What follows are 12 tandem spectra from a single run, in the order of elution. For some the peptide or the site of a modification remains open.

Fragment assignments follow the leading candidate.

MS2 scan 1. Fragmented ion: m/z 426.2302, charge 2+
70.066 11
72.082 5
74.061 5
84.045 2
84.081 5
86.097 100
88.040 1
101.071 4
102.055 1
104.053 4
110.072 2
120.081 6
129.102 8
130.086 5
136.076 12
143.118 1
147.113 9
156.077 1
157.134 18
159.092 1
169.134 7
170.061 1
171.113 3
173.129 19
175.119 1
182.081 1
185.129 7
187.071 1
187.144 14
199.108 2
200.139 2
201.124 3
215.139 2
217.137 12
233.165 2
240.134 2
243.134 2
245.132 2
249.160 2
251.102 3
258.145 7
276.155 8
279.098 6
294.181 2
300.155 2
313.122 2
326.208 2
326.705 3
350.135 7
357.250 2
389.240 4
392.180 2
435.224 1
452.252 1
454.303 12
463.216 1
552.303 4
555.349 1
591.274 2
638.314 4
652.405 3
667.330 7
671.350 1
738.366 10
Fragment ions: {"147.113": "y1", "276.155": "y2", "389.240": "y3", "552.303": "y4", "667.330": "y5", "738.366": "y6", "185.129": "b2", "300.155": "b3", "463.216": "b4", "129.102": "y1-H2O", "130.086": "y1-NH3", "258.145": "y2-H2O", "157.134": "a2", "435.224": "a4", "187.071": "int. AD", "215.139": "int. IE-CO", "243.134": "int. IE", "251.102": "int. DY-CO", "279.098": "int. DY", "350.135": "int. ADY", "392.180": "int. DYI", "84.045": "imm E-H2O", "84.081": "imm K-NH3", "86.097": "imm L/I", "88.040": "imm D", "102.055": "imm E", "136.076": "imm Y"}
Possible identities:
- LADYIEK [99%]
Chemical formula: C39H62N8O13
Monoisotopic mass: 850.4436 Da
Intensity explained: 61%
Neutral mass: 850.446 Da

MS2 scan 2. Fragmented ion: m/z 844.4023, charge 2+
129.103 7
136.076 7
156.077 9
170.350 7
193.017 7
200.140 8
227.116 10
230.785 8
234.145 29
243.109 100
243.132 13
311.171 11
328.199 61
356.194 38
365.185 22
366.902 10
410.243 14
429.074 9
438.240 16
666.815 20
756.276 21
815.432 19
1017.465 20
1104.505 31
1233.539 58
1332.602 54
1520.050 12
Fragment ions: {"234.145": "y2", "365.185": "y3", "1017.465": "y9", "1104.505": "y10", "1233.539": "y11", "1332.602": "y12", "666.815": "y12²⁺", "243.109": "b3", "356.194": "b4", "129.103": "y1-H2O", "438.240": "b5-NH3", "328.199": "a4", "243.132": "int. EL"}
Possible identities:
- AGNIVESGSHEELMSK [90%]
Chemical formula: C69H114N20O27S
Monoisotopic mass: 1686.7883 Da
Intensity explained: 75%
Neutral mass: 1686.790 Da

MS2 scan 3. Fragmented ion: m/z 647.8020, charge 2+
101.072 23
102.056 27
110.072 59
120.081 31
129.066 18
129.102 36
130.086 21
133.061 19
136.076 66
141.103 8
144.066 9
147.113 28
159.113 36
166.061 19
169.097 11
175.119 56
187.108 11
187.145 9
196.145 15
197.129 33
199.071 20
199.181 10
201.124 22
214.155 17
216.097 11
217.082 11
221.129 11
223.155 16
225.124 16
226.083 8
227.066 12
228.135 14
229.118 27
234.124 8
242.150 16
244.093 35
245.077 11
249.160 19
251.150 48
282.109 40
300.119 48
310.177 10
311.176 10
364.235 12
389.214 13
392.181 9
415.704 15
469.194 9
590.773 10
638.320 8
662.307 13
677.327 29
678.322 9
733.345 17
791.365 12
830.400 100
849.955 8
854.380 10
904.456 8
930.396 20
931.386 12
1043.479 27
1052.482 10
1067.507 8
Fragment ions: {"175.119": "y1", "389.214": "y3", "662.307": "y6", "733.345": "y7", "830.400": "y8", "415.704": "y8²⁺", "217.082": "b2", "791.365": "b8", "199.071": "b2-H2O", "300.119": "b3-H2O", "120.081": "imm F"}
Possible identities:
- DTTFPATGDVDR [99%]
Chemical formula: C54H83N15O22
Monoisotopic mass: 1293.5837 Da
Intensity explained: 25%
Neutral mass: 1293.589 Da

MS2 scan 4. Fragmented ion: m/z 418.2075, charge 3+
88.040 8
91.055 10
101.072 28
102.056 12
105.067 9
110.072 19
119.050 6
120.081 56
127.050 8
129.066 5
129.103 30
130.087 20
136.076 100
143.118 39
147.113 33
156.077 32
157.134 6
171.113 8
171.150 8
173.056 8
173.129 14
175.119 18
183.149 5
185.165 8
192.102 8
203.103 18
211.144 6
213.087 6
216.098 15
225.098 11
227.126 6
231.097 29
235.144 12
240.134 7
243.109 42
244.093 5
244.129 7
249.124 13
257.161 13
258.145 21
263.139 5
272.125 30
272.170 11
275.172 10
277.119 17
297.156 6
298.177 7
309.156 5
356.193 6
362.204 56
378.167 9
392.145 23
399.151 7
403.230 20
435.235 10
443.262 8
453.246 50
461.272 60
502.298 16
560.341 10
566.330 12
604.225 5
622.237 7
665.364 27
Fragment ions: {"147.113": "y1", "275.172": "y2", "362.204": "y3", "461.272": "y4", "560.341": "y5", "231.097": "b2", "378.167": "b3", "622.237": "b5", "129.103": "y1-H2O", "130.087": "y1-NH3", "257.161": "y2-H2O", "258.145": "y2-NH3", "443.262": "y4-H2O", "213.087": "b2-H2O", "604.225": "b5-H2O", "203.103": "a2", "392.145": "int. FED", "88.040": "imm D", "101.072": "imm Q", "102.056": "imm E", "120.081": "imm F"}
Possible identities:
- TEFEDAVVSQK [99%]
Chemical formula: C54H85N13O21
Monoisotopic mass: 1251.5983 Da
Intensity explained: 41%
Neutral mass: 1251.601 Da

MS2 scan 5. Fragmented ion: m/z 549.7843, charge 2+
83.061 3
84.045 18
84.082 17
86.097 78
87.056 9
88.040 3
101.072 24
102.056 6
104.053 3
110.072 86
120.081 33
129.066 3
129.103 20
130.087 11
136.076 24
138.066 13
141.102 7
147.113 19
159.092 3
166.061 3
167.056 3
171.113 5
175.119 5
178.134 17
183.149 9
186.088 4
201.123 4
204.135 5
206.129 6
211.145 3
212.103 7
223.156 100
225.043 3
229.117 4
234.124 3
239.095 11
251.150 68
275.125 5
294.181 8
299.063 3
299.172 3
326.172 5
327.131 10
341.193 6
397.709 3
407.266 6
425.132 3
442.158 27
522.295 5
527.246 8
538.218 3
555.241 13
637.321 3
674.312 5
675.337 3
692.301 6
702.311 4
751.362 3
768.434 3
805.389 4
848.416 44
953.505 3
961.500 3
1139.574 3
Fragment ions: {"147.113": "y1", "294.181": "y2", "407.266": "y3", "522.295": "y4", "637.321": "y5", "751.362": "y6", "848.416": "y7", "961.500": "y8", "251.150": "b2", "692.301": "b6", "805.389": "b7", "129.103": "y1-H2O", "130.087": "y1-NH3", "223.156": "a2", "183.149": "int. LP-CO", "201.123": "int. DL-CO", "211.145": "int. LP", "212.103": "int. PN", "229.117": "int. DL", "327.131": "int. PND", "442.158": "int. PNDD", "555.241": "int. PNDDL", "702.311": "int. PNDDLF", "84.082": "imm K-NH3", "86.097": "imm L/I", "87.056": "imm N", "88.040": "imm D", "110.072": "imm H", "120.081": "imm F"}
Possible identities:
- HLPNDDLFK [99%]
Chemical formula: C50H75N13O15
Monoisotopic mass: 1097.5506 Da
Intensity explained: 73%
Neutral mass: 1097.554 Da

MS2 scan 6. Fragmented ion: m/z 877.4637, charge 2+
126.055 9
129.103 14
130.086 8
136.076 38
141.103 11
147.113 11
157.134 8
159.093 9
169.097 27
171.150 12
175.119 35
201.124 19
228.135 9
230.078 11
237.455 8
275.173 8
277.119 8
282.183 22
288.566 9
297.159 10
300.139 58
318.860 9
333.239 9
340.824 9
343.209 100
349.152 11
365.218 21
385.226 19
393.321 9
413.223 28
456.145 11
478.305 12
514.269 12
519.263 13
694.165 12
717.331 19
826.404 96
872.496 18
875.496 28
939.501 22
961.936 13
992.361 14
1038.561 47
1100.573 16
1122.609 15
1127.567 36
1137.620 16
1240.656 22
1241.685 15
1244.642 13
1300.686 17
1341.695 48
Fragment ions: {"175.119": "y1", "343.209": "y3", "826.404": "y8", "939.501": "y9", "1127.567": "y11", "1240.656": "y12", "1341.695": "y13", "300.139": "b3", "413.223": "b4", "514.269": "b5", "385.226": "a4", "141.103": "int. PA-CO", "169.097": "int. PA", "201.124": "int. LS", "282.183": "int. PAI"}
Possible identities:
- MPAITLSTLPSPSDPAR [99%]
Chemical formula: C76H128N20O25S
Monoisotopic mass: 1752.9080 Da
Intensity explained: 52%
Neutral mass: 1752.913 Da

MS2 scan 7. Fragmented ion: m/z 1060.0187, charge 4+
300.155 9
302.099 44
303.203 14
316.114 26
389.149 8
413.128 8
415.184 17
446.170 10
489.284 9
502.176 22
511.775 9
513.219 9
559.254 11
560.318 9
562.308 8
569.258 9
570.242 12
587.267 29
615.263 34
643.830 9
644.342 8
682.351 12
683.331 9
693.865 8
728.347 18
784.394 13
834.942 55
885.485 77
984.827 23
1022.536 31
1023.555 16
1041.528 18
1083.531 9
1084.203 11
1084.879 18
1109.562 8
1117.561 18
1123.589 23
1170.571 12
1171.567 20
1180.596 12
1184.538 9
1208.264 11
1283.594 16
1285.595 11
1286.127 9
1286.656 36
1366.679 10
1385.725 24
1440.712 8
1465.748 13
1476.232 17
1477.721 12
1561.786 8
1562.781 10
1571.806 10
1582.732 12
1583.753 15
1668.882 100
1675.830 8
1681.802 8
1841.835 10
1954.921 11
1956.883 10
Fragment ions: {"303.203": "y3", "489.284": "y4", "560.318": "y5", "885.485": "y8", "1022.536": "y9", "511.775": "y9²⁺", "1123.589": "y10", "1286.656": "y11", "643.830": "y11²⁺", "1385.725": "y12", "1668.882": "y15", "834.942": "y15²⁺", "1440.712": "y26²⁺", "1476.232": "y27²⁺", "1084.203": "y30³⁺", "1170.571": "y32³⁺", "1208.264": "y33³⁺", "316.114": "b3", "502.176": "b5", "615.263": "b6", "728.347": "b7", "587.267": "a6", "300.155": "int. EGI", "302.099": "int. DEG", "389.149": "int. C[+57.0215]VE", "415.184": "int. DEGI", "446.170": "int. C[+57.0215]VEG", "682.351": "int. PEVAWV"}
Possible identities:
- AEDEGILC[+57.0215]VEGIAGGPVHIDYNC[+57.0215]VPSVVYTHPEVAWVGK [90%]
Chemical formula: C189H286N48O59S2
Monoisotopic mass: 4236.0296 Da
Intensity explained: 62%
Neutral mass: 4236.046 Da

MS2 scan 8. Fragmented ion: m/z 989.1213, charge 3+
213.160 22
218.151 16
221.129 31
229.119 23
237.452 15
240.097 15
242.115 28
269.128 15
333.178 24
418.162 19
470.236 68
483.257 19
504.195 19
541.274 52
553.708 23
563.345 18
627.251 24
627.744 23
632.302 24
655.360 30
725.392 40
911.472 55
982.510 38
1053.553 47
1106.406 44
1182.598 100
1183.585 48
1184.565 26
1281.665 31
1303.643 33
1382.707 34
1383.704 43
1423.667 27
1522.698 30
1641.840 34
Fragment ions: {"333.178": "y3", "470.236": "y4", "541.274": "y5", "725.392": "y7", "911.472": "y8", "982.510": "y9", "1053.553": "y10", "1182.598": "y11", "1281.665": "y12", "1382.707": "y13", "1641.840": "y16", "1106.406": "b10", "240.097": "b3-NH3", "229.119": "int. VE", "1383.704": "y13 13C"}
Possible identities:
- AQGQC[+57.0215]GSC[+57.0215]WAFASTATVEAAWAIAHGEK [90%]
Chemical formula: C128H189N37O41S2
Monoisotopic mass: 2964.3283 Da
Intensity explained: 57%
Neutral mass: 2964.342 Da

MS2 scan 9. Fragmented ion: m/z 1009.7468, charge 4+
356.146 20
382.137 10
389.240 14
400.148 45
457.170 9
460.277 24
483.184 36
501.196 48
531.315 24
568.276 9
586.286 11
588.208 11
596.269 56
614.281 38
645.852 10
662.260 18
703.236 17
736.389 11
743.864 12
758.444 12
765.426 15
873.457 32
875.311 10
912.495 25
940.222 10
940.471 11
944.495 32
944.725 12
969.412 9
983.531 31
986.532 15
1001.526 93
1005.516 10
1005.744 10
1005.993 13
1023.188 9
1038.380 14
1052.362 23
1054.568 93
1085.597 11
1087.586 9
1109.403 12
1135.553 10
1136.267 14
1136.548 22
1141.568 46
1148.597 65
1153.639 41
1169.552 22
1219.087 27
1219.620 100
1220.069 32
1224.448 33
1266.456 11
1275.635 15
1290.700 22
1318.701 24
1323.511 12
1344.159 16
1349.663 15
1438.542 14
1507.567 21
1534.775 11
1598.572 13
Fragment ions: {"765.426": "y6", "912.495": "y7", "983.531": "y8", "1054.568": "y9", "1153.639": "y10", "1290.700": "y11", "645.852": "y11²⁺", "1169.552": "y20²⁺", "1219.087": "y21²⁺", "1275.635": "y22²⁺", "1344.159": "y23²⁺", "1023.188": "y27³⁺", "1141.568": "y30³⁺", "400.148": "b3", "501.196": "b4", "614.281": "b5", "969.412": "b8", "1349.663": "b12", "743.864": "b13²⁺", "382.137": "b3-H2O", "483.184": "b4-H2O", "596.269": "b5-H2O", "1135.553": "b20-H2O²⁺", "586.286": "a5", "356.146": "int. PEE"}
Possible identities:
- MMHTIPEEPVLAHIVSQMENESNQHVAAFTYNVLR [90%]
Chemical formula: C176H275N49O54S3
Monoisotopic mass: 4034.9441 Da
Intensity explained: 45%
Neutral mass: 4034.958 Da
Probable co-eluting peptide: TAPC[+57.0215]NSEDYADVDC[+57.0215]LVAFGADNIAAIEK (3+), giving y3 389.240, y4 460.277, y5 531.315, y7 758.444, y10 1001.526, b9 1038.380, y11 1148.597, b11 1224.448, y13 1318.701, b12 1323.511, b13 1438.542, b14 1598.572

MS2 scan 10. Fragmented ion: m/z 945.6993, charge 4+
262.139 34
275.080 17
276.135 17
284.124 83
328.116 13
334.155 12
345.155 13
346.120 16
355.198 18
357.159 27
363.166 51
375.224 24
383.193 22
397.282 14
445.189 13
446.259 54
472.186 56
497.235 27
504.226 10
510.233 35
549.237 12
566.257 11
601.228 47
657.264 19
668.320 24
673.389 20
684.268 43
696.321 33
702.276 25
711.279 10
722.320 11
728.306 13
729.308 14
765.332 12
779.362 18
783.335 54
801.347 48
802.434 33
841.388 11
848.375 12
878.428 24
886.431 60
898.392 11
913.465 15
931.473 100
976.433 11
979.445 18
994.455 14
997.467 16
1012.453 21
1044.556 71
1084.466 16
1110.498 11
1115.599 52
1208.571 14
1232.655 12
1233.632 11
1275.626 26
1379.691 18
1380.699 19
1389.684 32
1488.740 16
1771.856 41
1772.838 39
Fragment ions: {"262.139": "y2", "375.224": "y3", "446.259": "y4", "673.389": "y6", "802.434": "y7", "931.473": "y8", "1044.556": "y9", "1115.599": "y10", "1275.626": "y11", "1389.684": "y12", "1488.740": "y13", "1771.856": "y16", "886.431": "y16²⁺", "363.166": "b3", "510.233": "b4", "696.321": "b5", "783.335": "b6", "1012.453": "b8", "1208.571": "b10", "913.465": "y8-H2O", "345.155": "b3-H2O", "765.332": "b6-H2O", "994.455": "b8-H2O", "668.320": "a5", "275.080": "int. NC[+57.0215]", "276.135": "int. FQ", "284.124": "int. PAD", "334.155": "int. FW", "346.120": "int. NC[+57.0215]A", "357.159": "int. PQM", "383.193": "int. VPAD", "445.189": "int. VNC[+57.0215]A", "472.186": "int. PQMD", "497.235": "int. PADVN", "601.228": "int. PQMDE", "657.264": "int. PADVNC[+57.0215]", "702.276": "int. PQMDET"}
Possible identities:
- SFQFWSTQPVPQMDETVPADVNC[+57.0215]AIEENIALDK [99%]
Chemical formula: C166H251N41O56S2
Monoisotopic mass: 3778.7495 Da
Intensity explained: 73%
Neutral mass: 3778.768 Da

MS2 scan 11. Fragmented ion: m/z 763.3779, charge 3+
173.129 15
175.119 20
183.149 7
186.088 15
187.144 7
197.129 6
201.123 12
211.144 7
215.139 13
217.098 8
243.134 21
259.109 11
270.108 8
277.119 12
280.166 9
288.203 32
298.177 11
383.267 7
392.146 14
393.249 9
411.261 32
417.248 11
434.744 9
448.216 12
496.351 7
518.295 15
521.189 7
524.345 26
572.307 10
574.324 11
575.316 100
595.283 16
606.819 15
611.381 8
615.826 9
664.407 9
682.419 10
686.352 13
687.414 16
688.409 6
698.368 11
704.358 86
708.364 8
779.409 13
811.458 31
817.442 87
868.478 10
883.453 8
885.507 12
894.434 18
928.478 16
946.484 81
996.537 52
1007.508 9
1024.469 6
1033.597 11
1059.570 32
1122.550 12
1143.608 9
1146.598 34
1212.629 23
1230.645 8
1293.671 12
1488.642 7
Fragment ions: {"574.324": "y5", "687.414": "y6", "1024.469": "b9", "1488.642": "b13", "201.123": "y2-NH3", "270.108": "b3-H2O"}
Possible identities:
- DATEILHEDFMDAILEVQAK [60%]
Neutral mass: 2287.112 Da
Probable co-eluting peptide: IPTVISAEGQFSLELEGTELR (3+), giving y1 175.119, b2 211.144, y2 288.203, b4 411.261, y3 417.248, y4 518.295, b5 524.345, y5 575.316, b6 611.381, y6 704.358, b8 811.458, y7 817.442, b9 868.478, y8 946.484, b10 996.537, y9 1059.570, b11 1143.608, y10 1146.598, b12 1230.645, y11 1293.671

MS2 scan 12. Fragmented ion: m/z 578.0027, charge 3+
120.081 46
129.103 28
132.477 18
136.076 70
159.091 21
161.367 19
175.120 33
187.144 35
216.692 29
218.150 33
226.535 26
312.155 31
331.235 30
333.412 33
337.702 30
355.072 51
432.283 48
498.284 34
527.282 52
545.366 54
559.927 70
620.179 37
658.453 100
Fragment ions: {"218.150": "y2", "331.235": "y3", "432.283": "y4", "545.366": "y5", "658.453": "y6", "527.282": "b5", "129.103": "y1-H2O", "136.076": "imm Y"}
Possible identities:
- LGLNEYIGDVLLTIAK [90%]
Chemical formula: C80H134N18O24
Monoisotopic mass: 1730.9818 Da
Intensity explained: 45%
Neutral mass: 1730.986 Da

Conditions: Protease used: trypsin. Acquired with HCD fragmentation.